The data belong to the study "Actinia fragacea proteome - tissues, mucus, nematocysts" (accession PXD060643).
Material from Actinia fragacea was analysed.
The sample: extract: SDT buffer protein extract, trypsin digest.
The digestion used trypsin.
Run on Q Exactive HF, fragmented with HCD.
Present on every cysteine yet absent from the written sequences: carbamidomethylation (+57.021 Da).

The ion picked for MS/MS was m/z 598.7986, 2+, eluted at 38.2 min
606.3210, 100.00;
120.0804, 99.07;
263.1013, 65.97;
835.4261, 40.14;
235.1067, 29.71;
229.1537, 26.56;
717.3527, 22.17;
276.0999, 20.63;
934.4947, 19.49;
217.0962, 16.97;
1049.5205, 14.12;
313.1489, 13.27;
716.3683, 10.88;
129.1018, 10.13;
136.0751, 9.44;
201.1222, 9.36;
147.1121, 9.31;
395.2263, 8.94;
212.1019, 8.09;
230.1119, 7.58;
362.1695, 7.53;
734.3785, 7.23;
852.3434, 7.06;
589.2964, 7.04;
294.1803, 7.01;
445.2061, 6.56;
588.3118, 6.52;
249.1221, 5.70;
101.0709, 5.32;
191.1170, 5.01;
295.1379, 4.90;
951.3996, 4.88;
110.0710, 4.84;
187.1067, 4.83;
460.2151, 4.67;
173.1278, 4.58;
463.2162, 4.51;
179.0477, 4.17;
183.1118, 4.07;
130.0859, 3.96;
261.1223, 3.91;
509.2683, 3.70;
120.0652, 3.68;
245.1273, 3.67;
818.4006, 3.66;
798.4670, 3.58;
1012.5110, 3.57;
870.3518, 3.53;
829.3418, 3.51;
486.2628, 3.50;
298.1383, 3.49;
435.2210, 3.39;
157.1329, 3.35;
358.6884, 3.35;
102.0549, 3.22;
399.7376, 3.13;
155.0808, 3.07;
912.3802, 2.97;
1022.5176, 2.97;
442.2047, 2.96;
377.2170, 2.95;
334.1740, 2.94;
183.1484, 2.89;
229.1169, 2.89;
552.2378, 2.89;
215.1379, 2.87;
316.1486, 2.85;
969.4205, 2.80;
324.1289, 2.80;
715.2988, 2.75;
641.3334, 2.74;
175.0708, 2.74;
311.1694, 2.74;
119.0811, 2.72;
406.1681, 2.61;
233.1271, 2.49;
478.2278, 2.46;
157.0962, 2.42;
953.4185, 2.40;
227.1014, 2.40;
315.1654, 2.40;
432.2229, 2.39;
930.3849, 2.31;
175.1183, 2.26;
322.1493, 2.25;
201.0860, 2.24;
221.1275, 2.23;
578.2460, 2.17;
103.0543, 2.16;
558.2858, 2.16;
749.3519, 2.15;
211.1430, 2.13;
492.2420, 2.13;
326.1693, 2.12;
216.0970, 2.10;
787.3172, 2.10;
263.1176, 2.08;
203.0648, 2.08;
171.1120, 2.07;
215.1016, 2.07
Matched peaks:
mz,ion
147.11,y1
294.18,y2
395.23,y3
509.27,y4
606.32,y5
734.38,y6
835.43,y7
934.49,y8
1049.52,y9
263.10,b2
362.17,b3
463.22,b4
129.10,y1-H2O
130.09,y1-NH3
377.22,y3-H2O
492.24,y4-NH3
588.31,y5-H2O
589.30,y5-NH3
716.37,y6-H2O
717.35,y6-NH3
358.69,y6-H2O 2+
818.40,y7-NH3
445.21,b4-H2O
235.11,a2
334.17,a3
435.22,a4
173.13,internal VT-CO
183.11,internal VT-H2O
187.11,internal DV-CO
201.12,internal VT
212.10,internal PN
215.10,internal DV
216.10,internal NT
221.13,internal TF-CO
230.11,internal TQ
249.12,internal TF
295.14,internal PNT-H2O
298.14,internal DVT-H2O
313.15,internal PNT
316.15,internal DVT
460.22,internal PNTF
101.07,immonium Q
120.08,immonium F
Proposed peptide: FDVTQPNTFK (prob. 0.99)
Mods: none
Theoretical neutral mass: 1195.5873 Da
Error: -3.9 ppm
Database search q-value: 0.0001
From protein: Ras-related protein Rab-7a (LOC116301417, A0A6P8IIF8)
Specificity: one end was not made by the enzyme
Stretches of unproven order: none